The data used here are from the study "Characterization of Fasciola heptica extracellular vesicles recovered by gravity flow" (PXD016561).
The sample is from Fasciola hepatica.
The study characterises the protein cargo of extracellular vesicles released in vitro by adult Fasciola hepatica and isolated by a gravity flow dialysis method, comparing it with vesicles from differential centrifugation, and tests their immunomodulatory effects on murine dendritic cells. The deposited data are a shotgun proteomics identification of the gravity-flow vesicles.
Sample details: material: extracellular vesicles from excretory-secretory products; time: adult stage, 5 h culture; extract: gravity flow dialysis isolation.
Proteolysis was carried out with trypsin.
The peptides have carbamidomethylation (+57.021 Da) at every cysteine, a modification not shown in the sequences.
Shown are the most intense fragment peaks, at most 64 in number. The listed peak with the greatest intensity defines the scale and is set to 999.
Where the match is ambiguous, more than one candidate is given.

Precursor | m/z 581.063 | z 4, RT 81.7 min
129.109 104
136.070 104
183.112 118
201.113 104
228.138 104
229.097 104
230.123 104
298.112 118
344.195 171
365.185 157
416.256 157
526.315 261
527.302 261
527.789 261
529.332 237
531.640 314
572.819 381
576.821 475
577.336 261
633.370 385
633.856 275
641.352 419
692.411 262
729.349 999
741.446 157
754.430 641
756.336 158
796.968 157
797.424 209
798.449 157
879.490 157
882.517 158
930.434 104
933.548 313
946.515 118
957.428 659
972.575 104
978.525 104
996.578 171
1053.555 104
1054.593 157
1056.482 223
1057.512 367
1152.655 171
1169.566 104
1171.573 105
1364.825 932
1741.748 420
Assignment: VKDADEAPMVLVGNKLDLTHR
Estimated probability: 90%
Other contenders: n/a
Modified residues: none; Monoisotopic mass: 2320.2209 Da; Bonds covered: 10 of 20; Protein's organism: Fasciola hepatica
Labelled peaks: b7 = 729.349; y12 = 1364.825; b9 = 957.428; y6 = 754.430; y10^2 = 576.821; y5 = 641.352; y11^2 = 633.370; y14^3 = 531.640; y4 = 526.315; y9^2 = 527.302; y8 = 996.578; y10 = 1152.655; y7 = 882.517; y14^2 = 796.968; b18-17^2 = 946.515; b11 = 1169.566